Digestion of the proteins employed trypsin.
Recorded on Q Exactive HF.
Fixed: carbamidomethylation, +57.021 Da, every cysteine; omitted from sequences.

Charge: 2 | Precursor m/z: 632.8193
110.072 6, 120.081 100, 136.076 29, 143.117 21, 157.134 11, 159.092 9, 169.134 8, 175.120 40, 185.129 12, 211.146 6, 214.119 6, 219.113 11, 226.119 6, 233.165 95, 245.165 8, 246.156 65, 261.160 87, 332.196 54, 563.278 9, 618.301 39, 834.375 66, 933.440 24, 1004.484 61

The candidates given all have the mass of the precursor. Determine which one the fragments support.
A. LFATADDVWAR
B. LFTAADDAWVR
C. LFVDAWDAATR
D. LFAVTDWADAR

Final answer: D, LFAVTDWADAR.

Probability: 0.99
Peak identities: 120.081 imm(F) | 159.092 imm(W) | 175.120 y(1) | 219.113 internal-FA | 233.165 a(2) | 246.156 y(2) | 261.160 b(2) | 332.196 b(3) | 618.301 y(5) | 834.375 y(7) | 933.440 y(8) | 1004.484 y(9)